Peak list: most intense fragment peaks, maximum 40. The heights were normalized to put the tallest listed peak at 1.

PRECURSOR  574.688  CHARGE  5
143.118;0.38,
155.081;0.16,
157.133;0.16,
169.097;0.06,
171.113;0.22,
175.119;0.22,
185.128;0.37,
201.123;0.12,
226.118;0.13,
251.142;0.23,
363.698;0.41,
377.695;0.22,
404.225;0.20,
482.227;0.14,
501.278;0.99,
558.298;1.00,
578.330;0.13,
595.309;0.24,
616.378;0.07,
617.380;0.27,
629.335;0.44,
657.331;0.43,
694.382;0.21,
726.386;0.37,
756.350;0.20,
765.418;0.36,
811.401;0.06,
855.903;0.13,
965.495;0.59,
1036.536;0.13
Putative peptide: GLTGPIGPP[+15.9949]GPAGAP[+15.9949]GDKGESGPSGPAGPTGAR (unlikely)
Measured neutral mass: 2868.404 Da
Peak annotations: 143.118 = a2, 155.081 = int(GP), 169.097 = int(PA), 171.113 = b2, 175.119 = y1, 226.118 = int(GPA), 251.142 = y5^2, 363.698 = y8^2, 404.225 = y4, 501.278 = y5, 558.298 = y6, 578.330 = b7-H2O, 629.335 = y7, 726.386 = y8, 855.903 = y19^2

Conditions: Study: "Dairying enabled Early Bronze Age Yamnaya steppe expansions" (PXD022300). The origin of the sample is Homo sapiens. For digestion, trypsin was used. Instrument: Q Exactive HF.